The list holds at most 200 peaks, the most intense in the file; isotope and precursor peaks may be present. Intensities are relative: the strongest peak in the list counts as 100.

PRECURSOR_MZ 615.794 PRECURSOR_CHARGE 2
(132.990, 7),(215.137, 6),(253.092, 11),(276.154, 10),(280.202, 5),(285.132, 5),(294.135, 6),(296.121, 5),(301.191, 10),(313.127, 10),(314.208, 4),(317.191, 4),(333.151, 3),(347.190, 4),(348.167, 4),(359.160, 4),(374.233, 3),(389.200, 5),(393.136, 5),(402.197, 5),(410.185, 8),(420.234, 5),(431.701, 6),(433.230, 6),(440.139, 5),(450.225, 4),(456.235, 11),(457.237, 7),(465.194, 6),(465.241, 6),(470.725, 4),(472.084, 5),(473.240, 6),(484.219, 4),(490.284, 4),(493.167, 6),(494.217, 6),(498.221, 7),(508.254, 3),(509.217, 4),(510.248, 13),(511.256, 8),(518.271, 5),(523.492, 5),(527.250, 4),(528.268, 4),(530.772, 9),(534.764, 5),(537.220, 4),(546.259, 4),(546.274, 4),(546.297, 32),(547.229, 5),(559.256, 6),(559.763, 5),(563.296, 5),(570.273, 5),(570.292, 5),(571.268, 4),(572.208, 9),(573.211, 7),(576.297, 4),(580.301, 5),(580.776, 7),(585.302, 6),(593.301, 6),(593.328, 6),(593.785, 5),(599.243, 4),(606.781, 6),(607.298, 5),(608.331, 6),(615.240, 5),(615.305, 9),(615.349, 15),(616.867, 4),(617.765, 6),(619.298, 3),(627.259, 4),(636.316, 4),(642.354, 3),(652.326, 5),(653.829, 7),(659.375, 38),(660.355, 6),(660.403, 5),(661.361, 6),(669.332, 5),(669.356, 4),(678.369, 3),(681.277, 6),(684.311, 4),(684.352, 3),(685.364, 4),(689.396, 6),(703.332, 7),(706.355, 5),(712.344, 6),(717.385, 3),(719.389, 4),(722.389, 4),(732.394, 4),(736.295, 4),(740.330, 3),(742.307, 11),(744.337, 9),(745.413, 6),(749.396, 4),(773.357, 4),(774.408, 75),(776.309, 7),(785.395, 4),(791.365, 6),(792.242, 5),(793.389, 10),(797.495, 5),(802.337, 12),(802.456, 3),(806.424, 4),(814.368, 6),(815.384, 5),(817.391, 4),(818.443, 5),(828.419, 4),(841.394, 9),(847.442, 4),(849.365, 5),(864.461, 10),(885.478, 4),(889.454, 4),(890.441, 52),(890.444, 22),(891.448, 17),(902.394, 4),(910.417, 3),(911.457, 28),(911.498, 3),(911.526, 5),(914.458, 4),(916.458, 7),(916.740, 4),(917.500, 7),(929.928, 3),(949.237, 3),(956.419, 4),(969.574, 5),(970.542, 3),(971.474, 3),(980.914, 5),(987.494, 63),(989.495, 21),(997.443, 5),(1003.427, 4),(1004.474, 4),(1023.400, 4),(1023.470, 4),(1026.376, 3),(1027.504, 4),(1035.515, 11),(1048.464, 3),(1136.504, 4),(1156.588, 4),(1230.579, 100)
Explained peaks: y5 546.297, y6 +L 659.375, y7 +D 774.408, y8 +H 911.457, y8(2+) 456.235, b4 572.208, b6 +LG 742.307, b7 +V 841.394, y6-NH3 642.354, p-H2O(2+) 606.781, p 1230.579, b4 13C 573.211
ID: (+57.02)-DFHDLGVNTR
How sure: 0.50
Also possible: D(+57.02)FHDLGVNTR 0.10
Measured neutral mass: 1229.573 Da

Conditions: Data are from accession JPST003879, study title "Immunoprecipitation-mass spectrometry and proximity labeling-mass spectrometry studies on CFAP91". organism=Mus musculus. Experimental condition: method: nanoLC-MS/MS, timsTOF Pro. The peptides come from proteins digested with trypsin.